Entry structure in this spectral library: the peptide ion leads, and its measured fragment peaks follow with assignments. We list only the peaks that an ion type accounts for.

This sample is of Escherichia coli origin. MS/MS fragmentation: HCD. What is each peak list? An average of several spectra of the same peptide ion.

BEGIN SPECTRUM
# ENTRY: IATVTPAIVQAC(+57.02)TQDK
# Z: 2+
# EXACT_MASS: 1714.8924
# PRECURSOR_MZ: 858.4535
       M/Z      Abund      label
   129.102        141     y1-H2O
   147.113         90         y1
   157.133         67         a2
   169.097        124     int PA
   173.092         47     int AT
   185.128        219         b2
   268.166        326     b3-H2O
   270.145         30    int TPA
   282.181        114    int PAI
   284.160         85 int TVT-H2O
   286.176        239         b3
   302.171        105    int TVT
   367.233        155     b4-H2O
   369.212        109   int VTPA
   373.207        103   int ATVT
   468.279        146     b5-H2O
   486.290         43         b5
   651.274         90         y5
   722.310        168         y6
   833.346         40     y7-NH3
   850.363        170         y7
   949.446        229         y8
  1062.520         74         y9
  1133.566         62        y10
  1230.613        999        y11
  1331.665        253        y12
END SPECTRUM
Probability correct: 0.99